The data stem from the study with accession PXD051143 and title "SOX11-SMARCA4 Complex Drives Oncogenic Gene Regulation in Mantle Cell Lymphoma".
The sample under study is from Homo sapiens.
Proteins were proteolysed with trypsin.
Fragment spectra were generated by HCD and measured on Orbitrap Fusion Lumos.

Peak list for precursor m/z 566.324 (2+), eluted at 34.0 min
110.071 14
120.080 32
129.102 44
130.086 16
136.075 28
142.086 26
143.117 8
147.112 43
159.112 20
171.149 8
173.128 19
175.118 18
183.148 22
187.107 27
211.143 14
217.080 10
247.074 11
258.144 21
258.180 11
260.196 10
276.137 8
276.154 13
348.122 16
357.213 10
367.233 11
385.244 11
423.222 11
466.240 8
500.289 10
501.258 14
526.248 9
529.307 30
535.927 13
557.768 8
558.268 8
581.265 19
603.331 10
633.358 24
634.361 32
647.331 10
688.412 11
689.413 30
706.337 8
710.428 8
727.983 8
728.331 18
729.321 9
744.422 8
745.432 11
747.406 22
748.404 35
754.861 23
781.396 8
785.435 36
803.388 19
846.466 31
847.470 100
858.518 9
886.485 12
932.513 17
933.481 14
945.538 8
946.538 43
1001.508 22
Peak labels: 147.112 (y1 +K); 276.154 (y2 +E); 423.222 (y3 +F); 633.358 (y5 +PL); 747.406 (y6 +N); 846.466 (y7 +V); 945.538 (y8 +V); 385.244 (b3 +K(cm)VV); 129.102 (y1-18); 130.086 (y1-17); 258.144 (y2-18); 367.233 (b3-18); 159.112 (a1); 258.180 (a2); 120.080 (immonium F)
What it could be:
- K(cm)VVNPLFEK - 0.75